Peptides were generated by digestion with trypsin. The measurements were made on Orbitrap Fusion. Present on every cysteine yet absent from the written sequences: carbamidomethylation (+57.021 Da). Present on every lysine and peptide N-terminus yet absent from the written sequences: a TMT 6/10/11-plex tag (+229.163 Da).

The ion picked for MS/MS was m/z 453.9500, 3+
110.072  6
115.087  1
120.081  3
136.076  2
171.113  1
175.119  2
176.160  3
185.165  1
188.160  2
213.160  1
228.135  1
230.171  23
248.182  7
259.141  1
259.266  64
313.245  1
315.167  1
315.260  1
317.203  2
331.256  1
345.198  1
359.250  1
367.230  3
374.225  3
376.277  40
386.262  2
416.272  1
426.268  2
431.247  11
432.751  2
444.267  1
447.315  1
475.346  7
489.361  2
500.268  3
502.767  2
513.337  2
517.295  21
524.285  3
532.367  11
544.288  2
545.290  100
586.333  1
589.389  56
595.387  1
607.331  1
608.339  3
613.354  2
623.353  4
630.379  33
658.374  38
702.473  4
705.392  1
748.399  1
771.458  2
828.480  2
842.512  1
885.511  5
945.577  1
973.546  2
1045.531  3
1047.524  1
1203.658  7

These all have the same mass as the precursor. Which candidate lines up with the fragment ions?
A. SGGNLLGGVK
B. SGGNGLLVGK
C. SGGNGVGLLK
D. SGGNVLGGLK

A. Tally of matched b and y ions: 12 for A, 7 for B, 6 for C and 6 for D.

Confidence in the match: near certain
Fragment assignments: y1 +K at 376.28; y2 +V at 475.35; y3 +G at 532.37; y4 +G at 589.39; y5 +L at 702.47; b1 +S at 317.20; b2 +G at 374.23; b3 +G at 431.25; b4 +N at 545.29; b5 +L at 658.37; b6 +L at 771.46; b7 +G at 828.48; y1-NH3 at 359.25; a4 at 517.30; a5 at 630.38; int. LG at 171.11; int. NL at 228.14; tag ion at 230.17